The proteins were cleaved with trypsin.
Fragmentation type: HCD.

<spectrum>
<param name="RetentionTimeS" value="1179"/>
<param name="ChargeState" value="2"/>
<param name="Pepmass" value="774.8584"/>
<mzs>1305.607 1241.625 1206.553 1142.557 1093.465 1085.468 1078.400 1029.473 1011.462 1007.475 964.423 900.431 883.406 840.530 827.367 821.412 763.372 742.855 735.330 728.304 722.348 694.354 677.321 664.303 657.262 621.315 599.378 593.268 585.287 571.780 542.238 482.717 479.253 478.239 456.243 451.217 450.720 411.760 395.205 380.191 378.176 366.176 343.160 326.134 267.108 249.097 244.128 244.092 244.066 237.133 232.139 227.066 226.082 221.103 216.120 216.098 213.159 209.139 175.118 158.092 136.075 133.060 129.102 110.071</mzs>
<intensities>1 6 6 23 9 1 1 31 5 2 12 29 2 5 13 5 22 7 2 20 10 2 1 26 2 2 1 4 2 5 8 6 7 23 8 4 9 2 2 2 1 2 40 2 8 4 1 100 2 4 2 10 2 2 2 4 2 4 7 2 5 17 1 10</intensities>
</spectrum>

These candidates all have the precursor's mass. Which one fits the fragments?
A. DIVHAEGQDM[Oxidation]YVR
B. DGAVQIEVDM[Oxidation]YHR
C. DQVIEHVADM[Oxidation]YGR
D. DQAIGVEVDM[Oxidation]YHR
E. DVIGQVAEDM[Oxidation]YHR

Option C, DQVIEHVADM[Oxidation]YGR.

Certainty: firm, 99%
Fragment annotation: 175.118 = y1 +R, 232.139 = y2 +G, 395.205 = y3 +Y, 542.238 = y4 +M[Oxidation], 657.262 = y5 +D, 728.304 = y6 +A, 827.367 = y7 +V, 964.423 = y8 +H, 482.717 = y8^2, 1093.465 = y9 +E, 1206.553 = y10 +I, 244.092 = b2 +DQ, 343.160 = b3 +V, 456.243 = b4 +I, 585.287 = b5 +E, 722.348 = b6 +H, 821.412 = b7 +V, 1007.475 = b9 +AD, 158.092 = y1-NH3, 378.176 = y3-NH3, 478.239 = y4-CH4SO, 593.268 = y5-CH4SO, 664.303 = y6-CH4SO, 763.372 = y7-CH4SO, 900.431 = y8-CH4SO, 450.720 = y8-CH4SO^2, 1029.473 = y9-CH4SO, 1142.557 = y10-CH4SO, 1241.625 = y11-CH4SO, 226.082 = b2-H2O, 227.066 = b2-NH3, 326.134 = b3-NH3, 216.098 = a2, 694.354 = a6, 742.855 = precursor-CH4SO^2, 209.139 = internal HV-CO, 213.159 = internal VI, 237.133 = internal HV, 249.097 = internal EH-H2O, 267.108 = internal EH, 366.176 = internal EHV, 380.191 = internal IEH, 110.071 = immonium H, 136.075 = immonium Y